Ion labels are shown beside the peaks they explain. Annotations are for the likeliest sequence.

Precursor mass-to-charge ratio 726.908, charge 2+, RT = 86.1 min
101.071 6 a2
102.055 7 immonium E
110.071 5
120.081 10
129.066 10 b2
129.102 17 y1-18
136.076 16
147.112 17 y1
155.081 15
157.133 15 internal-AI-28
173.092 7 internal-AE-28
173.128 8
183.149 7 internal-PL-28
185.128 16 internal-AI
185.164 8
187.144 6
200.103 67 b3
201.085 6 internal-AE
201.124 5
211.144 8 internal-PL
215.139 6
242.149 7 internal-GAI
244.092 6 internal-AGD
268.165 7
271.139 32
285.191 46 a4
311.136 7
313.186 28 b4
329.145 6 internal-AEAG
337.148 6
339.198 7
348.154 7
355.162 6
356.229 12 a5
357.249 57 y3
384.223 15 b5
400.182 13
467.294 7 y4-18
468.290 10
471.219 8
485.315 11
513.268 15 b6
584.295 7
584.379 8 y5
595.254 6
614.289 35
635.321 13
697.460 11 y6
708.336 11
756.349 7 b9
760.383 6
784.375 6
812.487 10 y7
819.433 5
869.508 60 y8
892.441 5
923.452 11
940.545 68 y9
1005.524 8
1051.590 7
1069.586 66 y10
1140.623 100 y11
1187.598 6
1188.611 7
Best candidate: AGAIAEAGDIVQPLK
Confidence in the match: possible
Alternatives: AGALAEAGDIVQPLK (possible)
Observed mass: 1451.801 Da

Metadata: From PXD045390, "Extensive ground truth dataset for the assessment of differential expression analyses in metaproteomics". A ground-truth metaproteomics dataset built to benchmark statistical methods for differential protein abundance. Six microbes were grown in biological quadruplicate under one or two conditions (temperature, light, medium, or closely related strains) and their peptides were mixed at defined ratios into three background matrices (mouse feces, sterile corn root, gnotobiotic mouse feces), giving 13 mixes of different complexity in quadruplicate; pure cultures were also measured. Proteins were digested with trypsin. Note that the data were acquired on Orbitrap Exploris 480 with HCD fragmentation.